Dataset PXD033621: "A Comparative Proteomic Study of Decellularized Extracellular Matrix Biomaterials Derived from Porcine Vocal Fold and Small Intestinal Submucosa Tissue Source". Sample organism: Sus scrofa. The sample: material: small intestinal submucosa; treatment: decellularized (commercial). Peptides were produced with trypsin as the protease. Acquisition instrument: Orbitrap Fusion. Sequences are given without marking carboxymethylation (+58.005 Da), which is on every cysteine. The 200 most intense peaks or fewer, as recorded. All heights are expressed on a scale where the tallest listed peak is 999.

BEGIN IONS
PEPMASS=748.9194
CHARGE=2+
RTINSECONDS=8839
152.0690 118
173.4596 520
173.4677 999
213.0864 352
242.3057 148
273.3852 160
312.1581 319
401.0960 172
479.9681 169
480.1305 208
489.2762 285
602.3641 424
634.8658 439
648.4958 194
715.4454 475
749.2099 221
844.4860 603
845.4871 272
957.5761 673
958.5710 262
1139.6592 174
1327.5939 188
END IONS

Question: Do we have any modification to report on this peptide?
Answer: No.

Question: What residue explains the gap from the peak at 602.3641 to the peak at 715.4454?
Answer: Gap 113.0813: leucine or isoleucine (L/I), residue mass 113.0841.

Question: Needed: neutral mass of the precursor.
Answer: 1495.824 Da, obtained as 2 × (m/z − 1.00728).

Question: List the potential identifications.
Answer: DLPDVLELISQVR - very high

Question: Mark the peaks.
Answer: [(213.0864, "int. PD"), (312.1581, "int. PDV"), (489.2762, "y4"), (602.3641, "y5"), (634.8658, "y11++"), (715.4454, "y6"), (844.4860, "y7"), (845.4871, "y7 isotope"), (957.5761, "y8"), (958.5710, "y8 isotope")]

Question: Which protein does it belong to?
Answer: Signal recognition particle subunit SRP68 (SRP68, F1RW08), residues 613 to 625 (other genes whose proteins hold it: 4).